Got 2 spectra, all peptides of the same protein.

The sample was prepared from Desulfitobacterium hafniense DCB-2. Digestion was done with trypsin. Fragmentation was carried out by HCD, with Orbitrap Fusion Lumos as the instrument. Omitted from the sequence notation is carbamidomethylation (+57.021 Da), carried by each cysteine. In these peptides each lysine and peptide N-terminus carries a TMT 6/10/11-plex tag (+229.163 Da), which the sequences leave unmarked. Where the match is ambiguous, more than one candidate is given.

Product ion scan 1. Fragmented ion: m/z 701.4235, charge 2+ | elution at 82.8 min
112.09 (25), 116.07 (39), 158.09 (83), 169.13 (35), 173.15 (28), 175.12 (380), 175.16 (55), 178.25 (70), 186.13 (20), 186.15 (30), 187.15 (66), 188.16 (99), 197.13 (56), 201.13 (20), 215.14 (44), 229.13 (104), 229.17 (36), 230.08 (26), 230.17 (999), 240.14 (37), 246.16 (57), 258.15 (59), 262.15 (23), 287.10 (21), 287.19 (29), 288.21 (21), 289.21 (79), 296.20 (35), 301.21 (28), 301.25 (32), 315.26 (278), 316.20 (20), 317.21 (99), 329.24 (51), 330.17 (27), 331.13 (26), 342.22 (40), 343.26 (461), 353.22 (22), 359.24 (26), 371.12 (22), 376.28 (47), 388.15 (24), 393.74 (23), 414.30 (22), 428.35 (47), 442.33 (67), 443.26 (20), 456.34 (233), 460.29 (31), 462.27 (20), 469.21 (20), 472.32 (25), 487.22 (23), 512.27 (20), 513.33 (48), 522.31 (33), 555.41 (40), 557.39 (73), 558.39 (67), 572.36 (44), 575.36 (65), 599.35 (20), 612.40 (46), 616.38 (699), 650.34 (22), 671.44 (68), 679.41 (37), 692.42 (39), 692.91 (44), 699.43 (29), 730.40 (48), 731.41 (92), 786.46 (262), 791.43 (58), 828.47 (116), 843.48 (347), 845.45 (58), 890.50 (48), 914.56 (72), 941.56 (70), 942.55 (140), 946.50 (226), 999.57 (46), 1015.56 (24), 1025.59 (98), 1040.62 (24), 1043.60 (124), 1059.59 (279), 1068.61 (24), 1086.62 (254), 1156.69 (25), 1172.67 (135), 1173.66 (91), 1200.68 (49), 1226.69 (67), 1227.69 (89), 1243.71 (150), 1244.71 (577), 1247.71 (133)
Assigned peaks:
mz,ion
175.12,y1 +R
246.16,y2 +A
359.24,y3 +I
460.29,y4 +T
616.38,y6 +GV
731.41,y7 +D
845.45,y8 +N
946.50,y9 +T
1059.59,y10 +I
343.26,b1 +L
456.34,b2 +I
557.39,b3 +T
671.44,b4 +N
786.46,b5 +D
843.48,b6 +G
942.55,b7 +V
1043.60,b8 +T
1156.69,b9 +I
158.09,y1-NH3
229.13,y2-NH3
342.22,y3-NH3
443.26,y4-NH3
599.35,y6-NH3
1025.59,b8-H2O
315.26,a1
428.35,a2
914.56,a7
692.42,prec-H2O^2
692.91,prec-NH3^2
187.15,int. IT-CO
197.13,int. IT-H2O
201.13,int. VT
215.14,int. IT
230.08,int. ND
240.14,int. GVT-H2O
258.15,int. GVT
287.10,int. NDG
331.13,int. TND
388.15,int. TNDG
112.09,Imm-R-NH3
230.17,cleaved tag
Peptide call: LITNDGVTIAR
Confidence in the match: 0.99

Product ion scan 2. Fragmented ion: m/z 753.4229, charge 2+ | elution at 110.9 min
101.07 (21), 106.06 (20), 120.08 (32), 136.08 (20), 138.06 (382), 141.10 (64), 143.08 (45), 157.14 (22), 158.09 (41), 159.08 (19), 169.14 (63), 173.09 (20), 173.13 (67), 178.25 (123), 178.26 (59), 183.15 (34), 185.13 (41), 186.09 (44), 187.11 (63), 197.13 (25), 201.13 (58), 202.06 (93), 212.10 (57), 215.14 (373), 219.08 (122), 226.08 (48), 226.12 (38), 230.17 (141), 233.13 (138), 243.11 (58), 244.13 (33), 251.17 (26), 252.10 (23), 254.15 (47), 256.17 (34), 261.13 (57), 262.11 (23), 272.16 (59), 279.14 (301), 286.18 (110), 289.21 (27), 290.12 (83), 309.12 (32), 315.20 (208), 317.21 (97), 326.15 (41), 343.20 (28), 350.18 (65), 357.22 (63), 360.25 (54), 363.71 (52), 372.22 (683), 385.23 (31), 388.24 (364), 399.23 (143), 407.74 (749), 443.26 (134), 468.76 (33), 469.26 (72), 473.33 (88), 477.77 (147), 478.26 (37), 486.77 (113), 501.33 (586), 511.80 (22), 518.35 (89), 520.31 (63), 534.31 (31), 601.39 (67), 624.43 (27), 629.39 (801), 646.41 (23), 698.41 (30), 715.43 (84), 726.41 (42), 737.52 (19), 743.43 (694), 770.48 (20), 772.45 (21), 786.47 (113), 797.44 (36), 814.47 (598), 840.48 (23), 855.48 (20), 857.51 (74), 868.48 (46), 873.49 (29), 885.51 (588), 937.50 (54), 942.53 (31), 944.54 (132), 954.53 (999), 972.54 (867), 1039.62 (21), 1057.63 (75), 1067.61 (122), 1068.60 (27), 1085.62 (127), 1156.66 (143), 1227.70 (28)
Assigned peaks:
mz,ion
279.14,y2 +M(+15.99)L
350.18,y3 +A
317.21,b1 +S
388.24,b2 +A
501.33,b3 +L
629.39,b4 +Q
743.43,b5 +N
814.47,b6 +A
885.51,b7 +A
972.54,b8 +S
1085.62,b9 +I
1156.66,b10 +A
1227.70,b11 +A
215.14,y2-CH4SO
261.13,y2-H2O
286.18,y3-CH4SO
357.22,y4-CH4SO
726.41,b5-NH3
797.44,b6-NH3
868.48,b7-NH3
954.53,b8-H2O
1067.61,b9-H2O
1068.60,b9-NH3
289.21,a1
360.25,a2
473.33,a3
601.39,a4
715.43,a5
786.47,a6
857.51,a7
944.54,a8
1057.63,a9
143.08,int. AA
157.14,int. AL-CO
158.09,int. NA-CO
159.08,int. AS
173.13,int. SI-CO
185.13,int. AL
186.09,int. NA
201.13,int. SI
219.08,int. AM(+15.99)
243.11,int. QN
254.15,int. ASI-H2O
256.17,int. IAA
272.16,int. ASI
290.12,int. AAM(+15.99)
343.20,int. AASI
101.07,Imm-Q
230.17,cleaved tag
Peptide call: SALQNAASIAAM(+15.99)L
Confidence in the match: 0.99

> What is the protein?
Chaperonin GroEL (groEL, B8FNT7).

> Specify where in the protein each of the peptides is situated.
LITNDGVTIAR (47-57), SALQNAASIAAML (499-511).

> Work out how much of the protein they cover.
Sequence coverage: 24/544 residues, 4%.